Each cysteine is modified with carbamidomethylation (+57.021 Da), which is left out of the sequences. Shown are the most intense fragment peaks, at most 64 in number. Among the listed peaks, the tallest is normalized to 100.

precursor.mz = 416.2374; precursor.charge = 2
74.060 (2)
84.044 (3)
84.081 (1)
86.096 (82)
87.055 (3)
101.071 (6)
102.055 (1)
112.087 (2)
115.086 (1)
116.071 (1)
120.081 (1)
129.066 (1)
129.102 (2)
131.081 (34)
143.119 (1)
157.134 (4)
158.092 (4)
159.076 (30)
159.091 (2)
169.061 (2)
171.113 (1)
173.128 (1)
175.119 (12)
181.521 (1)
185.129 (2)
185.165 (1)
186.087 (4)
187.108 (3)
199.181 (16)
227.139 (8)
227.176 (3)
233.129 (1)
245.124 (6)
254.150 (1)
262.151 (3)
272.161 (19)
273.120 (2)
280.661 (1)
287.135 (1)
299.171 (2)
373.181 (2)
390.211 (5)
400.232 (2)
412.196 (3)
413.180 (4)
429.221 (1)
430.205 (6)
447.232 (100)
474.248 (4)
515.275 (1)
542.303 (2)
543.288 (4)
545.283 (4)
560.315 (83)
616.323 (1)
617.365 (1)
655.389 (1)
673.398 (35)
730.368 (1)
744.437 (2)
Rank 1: SALLGQSR 0.99
Matched intensity: 89%; Backbone bonds with an ion: 7 of 7; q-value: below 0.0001; Order not fixed by the main ion series: none
What each peak is:
175.119 y1+
262.151 y2+
390.211 y3+
447.232 y4+
560.315 y5+
280.661 y5++
673.398 y6+
744.437 y7+
159.076 b2+
272.161 b3+
158.092 y1-NH3+
245.124 y2-NH3+
373.181 y3-NH3+
429.221 y4-H2O+
430.205 y4-NH3+
542.303 y5-H2O+
543.288 y5-NH3+
655.389 y6-H2O+
254.150 b3-H2O+
131.081 a2+
143.119 internal LG-CO
157.134 internal AL-CO
171.113 internal LG
185.129 internal AL
186.087 internal GQ
199.181 internal LL-CO
227.176 internal LL
273.120 internal GQS
299.171 internal LGQ
84.044 Q-NH3 immonium
86.096 L/I immonium
101.071 Q immonium
112.087 R-NH3 immonium

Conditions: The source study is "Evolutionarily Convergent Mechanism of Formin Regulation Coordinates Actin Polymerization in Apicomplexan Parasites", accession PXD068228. Species: Toxoplasma gondii ME49. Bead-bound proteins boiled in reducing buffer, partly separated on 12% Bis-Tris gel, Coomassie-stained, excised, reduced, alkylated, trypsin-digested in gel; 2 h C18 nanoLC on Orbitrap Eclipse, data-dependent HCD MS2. Enzyme used for proteolysis: trypsin. Run on Orbitrap Eclipse.